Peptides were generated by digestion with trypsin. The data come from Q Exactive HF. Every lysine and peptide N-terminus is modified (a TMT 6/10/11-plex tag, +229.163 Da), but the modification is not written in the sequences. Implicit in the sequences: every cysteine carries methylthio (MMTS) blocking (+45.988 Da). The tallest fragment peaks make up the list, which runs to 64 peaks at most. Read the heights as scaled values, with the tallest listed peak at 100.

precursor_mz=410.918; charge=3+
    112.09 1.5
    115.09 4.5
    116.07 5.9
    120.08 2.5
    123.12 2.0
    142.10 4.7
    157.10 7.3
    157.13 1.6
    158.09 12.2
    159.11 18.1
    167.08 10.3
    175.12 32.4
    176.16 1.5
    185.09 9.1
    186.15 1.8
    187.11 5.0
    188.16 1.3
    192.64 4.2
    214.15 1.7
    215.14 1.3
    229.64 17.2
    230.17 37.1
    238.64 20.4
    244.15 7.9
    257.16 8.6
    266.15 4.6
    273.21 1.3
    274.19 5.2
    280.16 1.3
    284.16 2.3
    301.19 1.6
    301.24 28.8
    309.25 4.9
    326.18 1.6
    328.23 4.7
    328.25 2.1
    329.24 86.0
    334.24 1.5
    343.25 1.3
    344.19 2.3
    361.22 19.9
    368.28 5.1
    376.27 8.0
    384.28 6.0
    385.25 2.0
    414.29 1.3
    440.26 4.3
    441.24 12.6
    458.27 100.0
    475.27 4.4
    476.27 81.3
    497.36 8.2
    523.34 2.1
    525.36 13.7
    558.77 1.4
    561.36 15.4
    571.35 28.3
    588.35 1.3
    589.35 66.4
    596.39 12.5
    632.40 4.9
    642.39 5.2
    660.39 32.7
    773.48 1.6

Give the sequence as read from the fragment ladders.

The precursor's neutral mass is 1229.732 Da, given m/z 410.918 and charge 3+.

Starting from water plus a proton (19.018), the y series reads from the C-terminus:
y1 175.12: +156.10 = R
y2 274.19: +99.07 = V
y3 361.22: +87.03 = S
y4 458.27: +97.05 = P
y5 571.35: +113.08 = L/I
y6 642.39: +71.04 = A
MH+ minus the last y ion: 588.35 = an unresolved gap

Beginning at a proton (1.007), read the b ions from the N-terminus:
b1 329.24: +328.23 = V with the terminal +229.16
b2 476.27: +147.03 = M(+15.99)
b3 589.35: +113.08 = L/I
b4 660.39: +71.04 = A
b5 773.48: +113.09 = L/I

The matching peptide is VM[Oxidation]LALPSVR; 1229.737 Da is its calculated mass. The steps do not tell L from I, so the letters chosen there are not shown by the ladders.

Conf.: 0.99
Fragment assignments: 175.12 = y1 | 274.19 = y2 | 361.22 = y3 | 458.27 = y4 | 229.64 = y4++ | 571.35 = y5 | 642.39 = y6 | 329.24 = b1 | 476.27 = b2 | 589.35 = b3 | 660.39 = b4 | 773.48 = b5 | 158.09 = y1-NH3 | 257.16 = y2-NH3 | 344.19 = y3-NH3 | 440.26 = y4-H2O | 441.24 = y4-NH3 | 525.36 = b3-CH4SO | 596.39 = b4-CH4SO | 301.24 = a1 | 561.36 = a3 | 632.40 = a4 | 157.10 = int. PS-CO | 159.11 = int. SV-CO | 167.08 = int. PS-H2O | 185.09 = int. PS | 187.11 = int. SV | 266.15 = int. PSV-H2O | 284.16 = int. PSV | 112.09 = imm R-NH3 | 230.17 = cleaved tag